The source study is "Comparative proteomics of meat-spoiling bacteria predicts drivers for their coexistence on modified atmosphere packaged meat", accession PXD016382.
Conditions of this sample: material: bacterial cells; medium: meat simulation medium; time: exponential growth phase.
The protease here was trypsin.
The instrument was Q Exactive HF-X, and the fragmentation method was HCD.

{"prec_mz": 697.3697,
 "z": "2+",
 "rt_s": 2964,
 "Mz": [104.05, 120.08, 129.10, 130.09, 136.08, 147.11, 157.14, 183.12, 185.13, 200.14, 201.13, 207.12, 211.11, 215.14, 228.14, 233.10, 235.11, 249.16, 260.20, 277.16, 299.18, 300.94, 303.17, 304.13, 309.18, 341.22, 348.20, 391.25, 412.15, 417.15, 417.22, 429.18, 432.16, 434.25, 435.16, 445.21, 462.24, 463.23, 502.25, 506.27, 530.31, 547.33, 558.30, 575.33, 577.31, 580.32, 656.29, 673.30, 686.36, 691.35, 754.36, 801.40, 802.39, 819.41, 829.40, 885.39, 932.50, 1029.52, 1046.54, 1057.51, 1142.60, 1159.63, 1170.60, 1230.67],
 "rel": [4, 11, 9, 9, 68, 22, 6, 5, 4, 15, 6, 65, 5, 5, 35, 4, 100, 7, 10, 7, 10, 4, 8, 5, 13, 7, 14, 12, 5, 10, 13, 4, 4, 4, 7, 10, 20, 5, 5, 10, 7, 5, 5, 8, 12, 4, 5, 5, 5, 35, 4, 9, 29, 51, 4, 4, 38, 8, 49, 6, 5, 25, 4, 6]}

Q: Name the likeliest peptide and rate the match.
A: YALNIQNADMIK
Est. probability: 99%
Also possible: none in contention

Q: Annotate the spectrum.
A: 104.05: Imm-M, 129.10: y1-H2O, 130.09: y1-NH3, 136.08: Imm-Y, 147.11: y1, 157.14: int(AL-CO), 185.13: int(AL), 200.14: int(LN-CO), 207.12: a2, 228.14: int(LN), 235.11: b2, 260.20: y2, 299.18: int(ALN), 341.22: int(LNI), 348.20: b3, 391.25: y3, 429.18: int(QNAD), 432.16: int(NADM), 434.25: a4, 445.21: b4-NH3, 462.24: b4, 506.27: y4, 547.33: a5, 558.30: b5-NH3, 575.33: b5, 577.31: y5, 580.32: y10++, 686.36: b6-NH3, 691.35: y6, 801.40: y7-H2O, 802.39: y7-NH3, 819.41: y7, 932.50: y8, 1029.52: y9-NH3, 1046.54: y9, 1142.60: y10-NH3, 1159.63: y10, 1230.67: y11

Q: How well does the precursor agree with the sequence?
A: The m/z should be 697.3608 in theory, so the error is +12.7 ppm.

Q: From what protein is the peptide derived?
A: DUF1456 family protein (KIJ07_03415, A0ABS7V2Z9, Leuconostoc gelidum), residues 12 to 23 (shared; other genes: 2).

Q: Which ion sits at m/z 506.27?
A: m/z 506.27 = y4; the last 4 residues (DMIK), charge 1+.